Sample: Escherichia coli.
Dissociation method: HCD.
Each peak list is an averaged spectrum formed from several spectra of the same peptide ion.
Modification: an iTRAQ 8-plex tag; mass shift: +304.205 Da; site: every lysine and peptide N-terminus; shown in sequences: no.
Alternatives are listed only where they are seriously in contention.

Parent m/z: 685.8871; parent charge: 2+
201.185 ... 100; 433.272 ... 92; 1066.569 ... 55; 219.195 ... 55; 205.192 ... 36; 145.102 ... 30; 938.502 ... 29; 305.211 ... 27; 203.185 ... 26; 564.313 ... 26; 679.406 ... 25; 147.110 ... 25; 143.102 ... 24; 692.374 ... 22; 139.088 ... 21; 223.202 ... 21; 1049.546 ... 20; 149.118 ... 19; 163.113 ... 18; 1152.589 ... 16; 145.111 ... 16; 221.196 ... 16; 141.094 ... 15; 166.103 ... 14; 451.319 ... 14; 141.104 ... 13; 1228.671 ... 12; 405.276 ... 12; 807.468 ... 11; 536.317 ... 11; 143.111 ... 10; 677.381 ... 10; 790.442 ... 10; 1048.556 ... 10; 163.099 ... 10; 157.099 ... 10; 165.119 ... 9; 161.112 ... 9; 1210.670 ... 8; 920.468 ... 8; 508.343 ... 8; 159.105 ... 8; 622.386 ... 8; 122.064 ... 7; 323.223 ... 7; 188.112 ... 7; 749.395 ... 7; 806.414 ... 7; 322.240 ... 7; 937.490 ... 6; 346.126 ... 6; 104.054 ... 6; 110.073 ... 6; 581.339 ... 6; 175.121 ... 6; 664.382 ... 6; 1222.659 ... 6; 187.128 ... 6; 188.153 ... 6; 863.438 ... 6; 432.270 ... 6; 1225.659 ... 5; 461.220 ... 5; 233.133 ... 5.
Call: QMQGGGGK
Certainty: 0.99
Not ruled out: n/a
Mods: only the fixed ones
Share of listed intensity explained: 32%
Protein match: ATP-dependent zinc metalloprotease FtsH (ftsH, P0AAI3)
Stretches of unproven order: none
Explained peaks: [(451.319, "y1"), (508.343, "y2"), (622.386, "y4"), (679.406, "y5"), (807.468, "y6"), (938.502, "y7"), (433.272, "b1"), (564.313, "b2"), (692.374, "b3"), (749.395, "b4"), (806.414, "b5"), (863.438, "b6"), (920.468, "b7"), (790.442, "y6-NH3"), (405.276, "a1"), (536.317, "a2"), (664.382, "a3"), (677.381, "precursor-NH3²⁺"), (104.054, "immonium M"), (305.211, "cleaved tag")]